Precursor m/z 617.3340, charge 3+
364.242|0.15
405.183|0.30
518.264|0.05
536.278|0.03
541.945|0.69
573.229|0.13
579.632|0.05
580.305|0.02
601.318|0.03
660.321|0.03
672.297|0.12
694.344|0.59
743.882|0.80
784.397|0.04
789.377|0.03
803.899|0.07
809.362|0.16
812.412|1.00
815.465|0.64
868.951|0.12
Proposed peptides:
* IIHVGERDDPTTVIER: fairly high, 90%
Mods: none | Molecular formula: C79H132N24O27 | Theoretical neutral mass: 1848.9694 Da | Precursor mass error: +5.8 ppm | Bond coverage: 6 of 15 | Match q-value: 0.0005 | Precursor neutral mass: 1848.980 Da
Peak labels: 518.264 -> b9²⁺ | 541.945 -> y14³⁺ | 601.318 -> y10²⁺ | 694.344 -> y12²⁺ | 743.882 -> y13²⁺ | 803.899 -> y14-NH3²⁺ | 812.412 -> y14²⁺ | 815.465 -> y7 | 868.951 -> y15²⁺

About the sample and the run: The biological material was derived from Arabidopsis thaliana. Recorded for this sample: strain: Col-0; time: 2.5 weeks growth; medium: soil, 16 hour photoperiod. Proteins were cut into peptides with trypsin. Spectrometer: Q Exactive.